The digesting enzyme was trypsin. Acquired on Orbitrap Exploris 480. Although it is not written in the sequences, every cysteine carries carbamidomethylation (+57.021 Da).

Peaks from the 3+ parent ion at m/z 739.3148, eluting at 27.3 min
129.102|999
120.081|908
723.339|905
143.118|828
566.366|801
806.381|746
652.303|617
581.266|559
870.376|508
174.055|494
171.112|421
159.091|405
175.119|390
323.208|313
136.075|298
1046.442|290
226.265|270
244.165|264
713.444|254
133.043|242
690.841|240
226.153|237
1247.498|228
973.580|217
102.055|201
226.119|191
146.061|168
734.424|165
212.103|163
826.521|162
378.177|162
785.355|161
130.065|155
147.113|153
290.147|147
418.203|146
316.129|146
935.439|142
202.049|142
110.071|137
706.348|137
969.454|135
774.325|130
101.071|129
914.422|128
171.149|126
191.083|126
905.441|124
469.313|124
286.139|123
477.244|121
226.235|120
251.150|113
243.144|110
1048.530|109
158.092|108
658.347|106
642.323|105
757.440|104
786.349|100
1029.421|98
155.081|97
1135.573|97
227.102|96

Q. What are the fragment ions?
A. y1 175.119, y2 290.147, y3 418.203, y4 581.266, y5 652.303, y6 723.339, y7 870.376, b2 243.144, b7 785.355, b9 1029.421, b10 1247.498, y1-17 158.092, y7-64 806.381, y8-64 905.441, b2-17 226.119, imm. Q 101.071, imm. E 102.055, imm. Y 136.075, imm. W 159.091

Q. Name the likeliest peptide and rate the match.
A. KNPDGSWEDW[+31.9898]VM[+15.9949]AAYQDR (prob. 0.90)

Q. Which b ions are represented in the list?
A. b2, b7, b9 and b10.

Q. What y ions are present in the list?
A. y1, y2, y3, y4, y5, y6 and y7.

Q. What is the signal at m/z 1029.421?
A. m/z 1029.421 corresponds to b9, i.e. the first 9 residues (KNPDGSWED), charge 1+.

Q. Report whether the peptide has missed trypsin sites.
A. The sequence shows 1: after K1.